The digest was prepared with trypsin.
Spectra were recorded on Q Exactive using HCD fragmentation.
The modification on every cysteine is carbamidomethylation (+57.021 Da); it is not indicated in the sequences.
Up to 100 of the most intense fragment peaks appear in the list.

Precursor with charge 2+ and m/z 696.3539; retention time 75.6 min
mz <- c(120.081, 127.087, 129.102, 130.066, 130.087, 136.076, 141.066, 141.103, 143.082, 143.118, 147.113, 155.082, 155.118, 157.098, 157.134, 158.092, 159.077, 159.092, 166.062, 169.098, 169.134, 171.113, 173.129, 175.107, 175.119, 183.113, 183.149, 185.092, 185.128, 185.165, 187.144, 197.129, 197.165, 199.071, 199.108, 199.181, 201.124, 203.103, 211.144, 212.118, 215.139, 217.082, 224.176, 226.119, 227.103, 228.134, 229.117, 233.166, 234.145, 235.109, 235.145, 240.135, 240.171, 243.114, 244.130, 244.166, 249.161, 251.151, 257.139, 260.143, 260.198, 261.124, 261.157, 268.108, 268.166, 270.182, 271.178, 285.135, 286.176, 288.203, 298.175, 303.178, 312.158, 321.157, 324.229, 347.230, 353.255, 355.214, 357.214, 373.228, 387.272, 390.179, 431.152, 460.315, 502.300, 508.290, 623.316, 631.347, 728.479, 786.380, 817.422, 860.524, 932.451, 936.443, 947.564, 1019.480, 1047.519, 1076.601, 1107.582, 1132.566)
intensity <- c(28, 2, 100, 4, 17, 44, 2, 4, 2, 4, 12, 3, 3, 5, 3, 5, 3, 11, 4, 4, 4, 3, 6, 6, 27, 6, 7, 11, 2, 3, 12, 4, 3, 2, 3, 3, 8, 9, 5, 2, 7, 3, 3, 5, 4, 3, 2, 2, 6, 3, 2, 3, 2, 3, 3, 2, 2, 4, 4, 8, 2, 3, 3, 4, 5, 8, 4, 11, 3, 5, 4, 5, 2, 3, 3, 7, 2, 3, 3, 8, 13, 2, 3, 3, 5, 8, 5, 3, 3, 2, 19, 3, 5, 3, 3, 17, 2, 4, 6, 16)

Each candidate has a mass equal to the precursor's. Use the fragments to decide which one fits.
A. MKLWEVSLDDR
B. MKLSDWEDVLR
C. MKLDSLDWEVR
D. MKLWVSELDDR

MKLSDWEDVLR, choice B.

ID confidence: near certain
Marked peaks: y1 175.119 | y6 817.422 | y8 1019.480 | y9 1132.566 | y3 387.272 | imm(W) 159.092 | b3 373.228 | b2 260.143 | y1-NH3 158.092 | y4 502.300 | y2 288.203 | y7 932.451 | y2-NH3 271.178 | y5 631.347 | b3-H2O 355.214 | b2-NH3 243.114